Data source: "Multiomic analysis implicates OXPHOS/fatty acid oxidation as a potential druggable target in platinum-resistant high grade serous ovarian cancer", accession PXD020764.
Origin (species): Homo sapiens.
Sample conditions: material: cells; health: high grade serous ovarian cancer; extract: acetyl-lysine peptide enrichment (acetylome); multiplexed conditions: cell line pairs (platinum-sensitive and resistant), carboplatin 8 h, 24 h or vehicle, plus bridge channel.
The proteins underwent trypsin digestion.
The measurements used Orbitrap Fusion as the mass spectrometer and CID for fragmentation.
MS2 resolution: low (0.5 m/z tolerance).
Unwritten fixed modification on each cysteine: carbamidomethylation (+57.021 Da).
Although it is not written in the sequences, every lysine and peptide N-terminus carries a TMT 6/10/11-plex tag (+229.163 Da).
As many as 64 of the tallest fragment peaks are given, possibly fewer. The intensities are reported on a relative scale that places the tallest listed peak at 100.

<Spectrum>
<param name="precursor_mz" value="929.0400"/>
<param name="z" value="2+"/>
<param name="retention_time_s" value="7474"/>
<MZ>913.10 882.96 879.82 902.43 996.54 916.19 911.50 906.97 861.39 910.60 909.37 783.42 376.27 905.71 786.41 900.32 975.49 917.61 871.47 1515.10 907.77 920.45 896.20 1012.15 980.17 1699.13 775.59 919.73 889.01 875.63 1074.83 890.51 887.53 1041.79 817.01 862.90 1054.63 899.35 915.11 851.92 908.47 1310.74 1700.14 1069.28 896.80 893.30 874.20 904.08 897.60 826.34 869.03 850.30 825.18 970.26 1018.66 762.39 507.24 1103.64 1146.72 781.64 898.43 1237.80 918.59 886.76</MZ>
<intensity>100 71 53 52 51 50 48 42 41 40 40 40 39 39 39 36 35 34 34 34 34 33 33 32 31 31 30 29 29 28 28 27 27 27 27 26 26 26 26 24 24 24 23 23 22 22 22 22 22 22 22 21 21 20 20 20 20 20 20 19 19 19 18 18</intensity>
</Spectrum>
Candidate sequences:
1) LGFGTGVNVYLMK (99%)
Modifications: only the fixed ones
Molecular formula: C81[13C]8H143N17[15N]2O21S
Precursor mass error: +1.0 ppm
Cleavages seen: 7 of 12
From protein: Lymphokine-activated killer T-cell-originated protein kinase (PBK, Q96KB5)
Annotated peaks: {"y1": 376.27, "y2": 507.24, "y4": 783.42, "y6": 996.54, "y10": 1310.74, "b6": 762.39, "b7": 861.39, "b8": 975.49}